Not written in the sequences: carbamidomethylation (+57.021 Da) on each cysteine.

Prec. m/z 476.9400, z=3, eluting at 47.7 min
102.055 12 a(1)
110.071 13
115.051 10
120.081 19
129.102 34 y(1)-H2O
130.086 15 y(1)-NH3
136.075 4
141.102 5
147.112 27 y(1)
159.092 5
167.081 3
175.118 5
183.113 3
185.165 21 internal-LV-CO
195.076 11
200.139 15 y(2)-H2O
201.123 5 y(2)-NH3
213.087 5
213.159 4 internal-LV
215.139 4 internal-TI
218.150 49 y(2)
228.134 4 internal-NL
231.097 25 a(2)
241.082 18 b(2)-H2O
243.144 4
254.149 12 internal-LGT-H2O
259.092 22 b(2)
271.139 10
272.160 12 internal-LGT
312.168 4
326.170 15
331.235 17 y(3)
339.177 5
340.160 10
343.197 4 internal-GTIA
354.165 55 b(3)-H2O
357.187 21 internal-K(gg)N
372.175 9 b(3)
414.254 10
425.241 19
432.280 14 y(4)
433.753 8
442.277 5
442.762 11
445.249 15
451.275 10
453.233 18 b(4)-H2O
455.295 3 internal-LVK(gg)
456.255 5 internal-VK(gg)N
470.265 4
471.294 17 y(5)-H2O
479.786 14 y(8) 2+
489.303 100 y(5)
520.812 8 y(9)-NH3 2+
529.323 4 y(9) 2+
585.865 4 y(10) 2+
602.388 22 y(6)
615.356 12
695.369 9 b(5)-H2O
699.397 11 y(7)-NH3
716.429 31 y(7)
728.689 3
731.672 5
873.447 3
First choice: EELVK(gg)NLGTIAK
Estimated confidence: secure
Formula: C62H109N17O21 | Calculated monoisotopic mass: 1427.7984 Da | Error: -0.2 ppm | Share of listed intensity explained: 73% | Bonds covered: 10 of 11 | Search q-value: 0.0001 | Protein: Endoplasmin (Hsp90b1, P08113) | Protein positions: 157-168 | Organism: Mus musculus

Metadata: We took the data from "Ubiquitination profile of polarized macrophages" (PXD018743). The analysed material came from Mus musculus. The proteins underwent trypsin digestion. Which instrument and fragmentation? Q Exactive and HCD.